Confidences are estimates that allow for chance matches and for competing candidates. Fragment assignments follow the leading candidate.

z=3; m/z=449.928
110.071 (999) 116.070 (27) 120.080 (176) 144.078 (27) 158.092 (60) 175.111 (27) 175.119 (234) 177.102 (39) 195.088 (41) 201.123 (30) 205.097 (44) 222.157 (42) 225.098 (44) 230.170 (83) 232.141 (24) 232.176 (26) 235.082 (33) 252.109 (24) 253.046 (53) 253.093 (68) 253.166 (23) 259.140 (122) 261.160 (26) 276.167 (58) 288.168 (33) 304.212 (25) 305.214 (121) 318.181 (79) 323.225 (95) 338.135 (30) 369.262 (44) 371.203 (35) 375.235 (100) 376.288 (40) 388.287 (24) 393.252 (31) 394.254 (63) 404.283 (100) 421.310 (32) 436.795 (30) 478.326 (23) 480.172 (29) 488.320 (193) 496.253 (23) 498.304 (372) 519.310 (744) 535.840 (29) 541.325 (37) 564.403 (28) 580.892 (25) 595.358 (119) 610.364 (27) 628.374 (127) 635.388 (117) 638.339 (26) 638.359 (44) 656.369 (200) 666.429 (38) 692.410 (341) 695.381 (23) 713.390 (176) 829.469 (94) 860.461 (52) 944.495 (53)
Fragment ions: y1+ at 175.119, y2+ at 276.167, y3+ at 375.235, y4+ at 488.320, y5+ at 635.388, y6+ at 692.410, y7+ at 829.469, y8+ at 944.495, b1+ at 404.283, b2+ at 519.310, b3+ at 656.369, b4+ at 713.390, b5+ at 860.461, y1-NH3+ at 158.092, y2-NH3+ at 259.140, b3-H2O+ at 638.359, b4-H2O+ at 695.381, a1+ at 376.288, a3+ at 628.374, int(GF-CO) at 177.102, int(HG) at 195.088, int(VT) at 201.123, int(GF) at 205.097, int(DH-CO) at 225.098, int(DH) at 253.093, int(FL) at 261.160, int(GFL) at 318.181, immonium H at 110.071, immonium F at 120.080, cleaved tag at 305.214
Putative peptide: (+304.21)-VDHGFLVTR
Est. probability: 0.99
Modified residues: a TMTpro tag on the N-terminus
Formula: C55[13C]7H99N15[15N]2O16
Taxon: Mus musculus
Observed mass: 1346.762 Da
Cleavage: one end was not made by the enzyme
Order not shown by the fragments: none

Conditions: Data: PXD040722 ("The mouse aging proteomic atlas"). The sample is from Mus musculus. The proteins had been digested by trypsin. These spectra were measured on Orbitrap Fusion Lumos.